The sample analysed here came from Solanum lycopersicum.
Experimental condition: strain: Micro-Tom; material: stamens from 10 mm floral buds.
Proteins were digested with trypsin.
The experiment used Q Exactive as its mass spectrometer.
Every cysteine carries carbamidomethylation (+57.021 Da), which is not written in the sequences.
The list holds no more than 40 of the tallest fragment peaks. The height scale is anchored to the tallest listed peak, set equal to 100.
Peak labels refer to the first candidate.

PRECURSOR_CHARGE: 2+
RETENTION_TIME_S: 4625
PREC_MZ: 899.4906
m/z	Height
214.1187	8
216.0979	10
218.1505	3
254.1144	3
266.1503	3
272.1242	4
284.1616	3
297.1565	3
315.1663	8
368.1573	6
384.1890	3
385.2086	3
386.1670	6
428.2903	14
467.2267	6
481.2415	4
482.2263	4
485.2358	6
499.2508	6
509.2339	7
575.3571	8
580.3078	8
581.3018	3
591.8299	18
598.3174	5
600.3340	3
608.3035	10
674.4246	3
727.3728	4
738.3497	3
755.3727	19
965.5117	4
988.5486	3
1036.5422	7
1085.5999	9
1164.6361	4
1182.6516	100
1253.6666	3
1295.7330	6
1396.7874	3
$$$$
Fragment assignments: 214.1187 [b2+], 216.0979 [internal NT], 218.1505 [y2+], 266.1503 [internal PPA], 297.1565 [b3-H2O+], 315.1663 [b3+], 384.1890 [b4-H2O+], 428.2903 [y4+], 485.2358 [b5-H2O+], 509.2339 [internal PPANE], 575.3571 [y5+], 591.8299 [y11++], 598.3174 [b6-H2O+], 608.3035 [internal PPANEV], 674.4246 [y6+], 988.5486 [y9+], 1085.5999 [y10+], 1164.6361 [y11-H2O+], 1182.6516 [y11+], 1295.7330 [y12+], 1396.7874 [y13+]
Matches: {"VNTSTLPPANEVFPLAK": 0.99}
Calculated mass: 1796.9672 Da
Error: -0.3 ppm
Intensity explained: 70%
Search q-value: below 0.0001
Protein: Polyphenol oxidase B, chloroplastic (Q08304)
Species: Solanum lycopersicum
Measured neutral mass: 1796.967 Da